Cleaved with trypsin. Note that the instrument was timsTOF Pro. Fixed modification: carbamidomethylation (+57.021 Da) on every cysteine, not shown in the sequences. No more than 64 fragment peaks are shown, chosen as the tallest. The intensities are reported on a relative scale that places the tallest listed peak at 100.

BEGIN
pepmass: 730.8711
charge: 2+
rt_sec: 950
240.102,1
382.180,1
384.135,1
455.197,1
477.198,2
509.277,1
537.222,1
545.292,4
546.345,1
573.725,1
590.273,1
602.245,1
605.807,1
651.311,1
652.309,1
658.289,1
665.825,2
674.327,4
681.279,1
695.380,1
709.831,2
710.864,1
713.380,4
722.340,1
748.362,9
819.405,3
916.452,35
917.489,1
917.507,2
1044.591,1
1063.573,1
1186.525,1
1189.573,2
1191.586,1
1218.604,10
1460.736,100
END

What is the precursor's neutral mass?
Evaluating 2 × (m/z − 1.00728) gives 1459.728 Da.

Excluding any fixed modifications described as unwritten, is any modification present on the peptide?
No, there is none to report.

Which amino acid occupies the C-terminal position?
Arginine, symbol R.

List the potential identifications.
LESSKPAPSYEPR
Estimated probability: 0.99

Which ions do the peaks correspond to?
  651.311 y5
  748.362 y6 +P
  819.405 y7 +A
  916.452 y8 +P
  1218.604 y11 +SSK
  674.327 y12²⁺ +E
  545.292 b5
  713.380 b7 +PA
  1189.573 b11
  665.825 y12-NH3²⁺
  695.380 b7-H2O
  1460.736 precursor
  477.198 internal-PSYE

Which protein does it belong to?
Uncharacterized protein (A0A8C9XGN0, Sander lucioperca), residues 555 to 567 (shared; other genes: 8).